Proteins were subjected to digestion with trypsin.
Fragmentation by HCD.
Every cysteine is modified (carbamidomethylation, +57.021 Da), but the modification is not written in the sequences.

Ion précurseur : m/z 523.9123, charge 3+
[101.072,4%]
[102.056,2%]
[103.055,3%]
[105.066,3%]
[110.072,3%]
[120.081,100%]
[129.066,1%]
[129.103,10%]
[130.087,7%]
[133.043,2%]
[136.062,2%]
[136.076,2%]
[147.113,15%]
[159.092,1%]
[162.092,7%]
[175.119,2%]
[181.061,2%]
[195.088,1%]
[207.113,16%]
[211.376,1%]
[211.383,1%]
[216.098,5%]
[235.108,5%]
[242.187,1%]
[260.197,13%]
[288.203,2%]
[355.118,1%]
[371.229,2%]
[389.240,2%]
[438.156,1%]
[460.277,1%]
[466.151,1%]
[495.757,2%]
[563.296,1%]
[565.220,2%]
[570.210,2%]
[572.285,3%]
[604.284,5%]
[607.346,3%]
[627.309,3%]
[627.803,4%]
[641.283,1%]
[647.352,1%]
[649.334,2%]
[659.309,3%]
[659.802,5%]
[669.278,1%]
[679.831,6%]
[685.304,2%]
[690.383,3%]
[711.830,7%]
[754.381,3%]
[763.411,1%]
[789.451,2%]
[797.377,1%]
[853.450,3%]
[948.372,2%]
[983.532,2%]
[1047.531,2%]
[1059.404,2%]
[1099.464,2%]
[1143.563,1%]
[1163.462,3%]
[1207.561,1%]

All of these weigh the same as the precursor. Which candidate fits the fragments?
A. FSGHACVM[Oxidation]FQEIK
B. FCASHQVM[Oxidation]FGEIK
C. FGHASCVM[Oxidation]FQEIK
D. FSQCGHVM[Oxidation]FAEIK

The answer is D.

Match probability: 99%
Annotated peaks:
* 120.081 = immonium F
* 207.113 = a2
* 147.113 = y1
* 260.197 = y2
* 129.103 = y1-H2O
* 130.087 = y1-NH3
* 711.830 = y12²⁺
* 679.831 = y12-CH4SO²⁺
* 604.284 = y10²⁺
* 216.098 = SQ internal
* 235.108 = b2
* 659.802 = y11-NH3²⁺
* 101.072 = immonium Q
* 572.285 = y10-CH4SO²⁺
* 110.072 = immonium H
* 690.383 = y6-CH4SO
* 853.450 = y7
* 659.309 = y11-H2O²⁺
* 607.346 = y5
* 754.381 = y6
* 789.451 = y7-CH4SO
* 983.532 = y9-CH4SO
* 102.056 = immonium E
* 371.229 = y3-H2O
* 133.043 = immonium C(cam)
* 389.240 = y3
* 1047.531 = y9
* 495.757 = y8²⁺
* 1207.561 = y10
* 195.088 = GH internal
* 1143.563 = y10-CH4SO
* 242.187 = y2-H2O
* 355.118 = CGH internal
* 460.277 = y4